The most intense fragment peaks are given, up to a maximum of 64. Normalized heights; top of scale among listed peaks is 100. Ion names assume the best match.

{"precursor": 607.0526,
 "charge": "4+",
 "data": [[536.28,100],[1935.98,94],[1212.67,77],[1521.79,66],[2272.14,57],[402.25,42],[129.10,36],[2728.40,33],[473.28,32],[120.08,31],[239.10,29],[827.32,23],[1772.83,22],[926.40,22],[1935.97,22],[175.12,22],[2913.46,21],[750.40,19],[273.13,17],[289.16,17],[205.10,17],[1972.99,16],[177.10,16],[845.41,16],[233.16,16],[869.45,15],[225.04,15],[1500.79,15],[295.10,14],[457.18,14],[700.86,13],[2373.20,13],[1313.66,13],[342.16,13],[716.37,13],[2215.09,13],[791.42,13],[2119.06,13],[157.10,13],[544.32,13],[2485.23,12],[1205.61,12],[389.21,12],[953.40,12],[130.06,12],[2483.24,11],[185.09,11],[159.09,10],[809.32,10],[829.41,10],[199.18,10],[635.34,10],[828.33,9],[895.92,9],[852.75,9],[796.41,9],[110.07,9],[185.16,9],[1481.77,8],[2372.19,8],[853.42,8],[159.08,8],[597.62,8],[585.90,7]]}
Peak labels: {"Imm-H": 110.07, "Imm-F": 120.08, "y1": 175.12, "a1": 177.10, "b1": 205.10, "b2": 342.16, "y3": 389.21, "b3": 457.18, "y4": 536.28, "b16(3+)": 597.62, "y5": 635.34, "y12(2+)": 700.86, "y13(2+)": 750.40, "y14-NH3(2+)": 791.42, "b7-H2O": 809.32, "b7": 827.32, "b15(2+)": 845.41, "b16(2+)": 895.92, "b8": 926.40, "y13-H2O": 1481.77, "b16-H2O": 1772.83, "b19-NH3": 2119.06}
Peptide: [+57.0215]-FHDPDSAVVAQHLTNTVFVDR
Estimated confidence: low, 60%
Alternative assignments: FH[+57.0215]DPDSAVVAQHLTNTVFVDR (very low, 30%)
These differ only in where the modification sits.
Organism: Homo sapiens

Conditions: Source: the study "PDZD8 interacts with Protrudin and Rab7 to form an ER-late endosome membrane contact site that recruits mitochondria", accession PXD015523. The sample analysed here came from Homo sapiens. The sample: strain: HCT116; material: cells; treatment: DSP crosslinking; extract: immunoprecipitation, on-bead tryptic digest. The proteins were cleaved with trypsin. The spectra were recorded on Q Exactive Plus. Where isotope peaks gave a fragment's charge, it was converted to its singly charged m/z.